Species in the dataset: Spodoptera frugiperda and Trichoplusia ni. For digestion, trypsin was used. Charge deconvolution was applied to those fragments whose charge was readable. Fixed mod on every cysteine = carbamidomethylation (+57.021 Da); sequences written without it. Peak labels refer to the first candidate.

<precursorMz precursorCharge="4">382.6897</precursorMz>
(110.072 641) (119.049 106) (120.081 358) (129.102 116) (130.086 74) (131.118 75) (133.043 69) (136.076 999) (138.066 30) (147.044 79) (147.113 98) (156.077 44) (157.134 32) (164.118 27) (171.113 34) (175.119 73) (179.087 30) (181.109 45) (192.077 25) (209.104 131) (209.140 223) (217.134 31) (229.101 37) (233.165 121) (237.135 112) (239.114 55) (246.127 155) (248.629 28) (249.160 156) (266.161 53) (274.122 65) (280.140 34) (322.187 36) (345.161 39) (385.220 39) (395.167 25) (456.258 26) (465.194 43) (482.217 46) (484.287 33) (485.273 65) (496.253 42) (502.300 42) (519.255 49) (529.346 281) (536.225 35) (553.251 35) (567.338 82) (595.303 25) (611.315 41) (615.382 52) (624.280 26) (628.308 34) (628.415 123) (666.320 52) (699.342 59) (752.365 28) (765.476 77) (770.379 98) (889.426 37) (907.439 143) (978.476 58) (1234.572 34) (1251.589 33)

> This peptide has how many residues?
Residue count: 13.

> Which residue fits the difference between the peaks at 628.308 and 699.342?
The interval measures 71.034 and matches alanine (A), residue mass 71.037.

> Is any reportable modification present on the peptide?
Modifications to report: none.

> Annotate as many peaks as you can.
147.113 [y1], 385.220 [y3], 628.308 [y5], 699.342 [y6], 770.379 [y7], 907.439 [y8], 978.476 [y9], 1251.589 [y11], 129.102 [y1-H2O], 130.086 [y1-NH3], 266.161 [y2-H2O], 496.253 [y4-NH3], 248.629 [y4-NH3++], 752.365 [y7-H2O], 889.426 [y8-H2O], 1234.572 [y11-NH3], 249.160 [a2], 181.109 [internal AH-CO], 209.104 [internal AH], 239.114 [internal TH], 246.127 [internal LC-CO], 274.122 [internal LC], 280.140 [internal AHA], 322.187 [internal LAH], 345.161 [internal CLA], 395.167 [internal HAAD], 482.217 [internal CLAH], 110.072 [immonium H], 133.043 [immonium C(cam)], 136.076 [immonium Y]

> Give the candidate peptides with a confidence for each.
YLCLAHAADQTHK (prob. 99%)

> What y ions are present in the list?
y1, y3, y5, y6, y7, y8, y9 and y11.

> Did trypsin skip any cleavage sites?
None present.

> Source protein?
Glutathione S-transferase C-terminal domain-containing protein homolog (LOC118271697, A0A9R0EVH2, Spodoptera frugiperda), residues 777 to 789; the same sequence is also encoded elsewhere (other genes: 1).

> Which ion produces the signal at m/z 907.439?
m/z 907.439 corresponds to y8, i.e. the last 8 residues (HAADQTHK), charge 1+.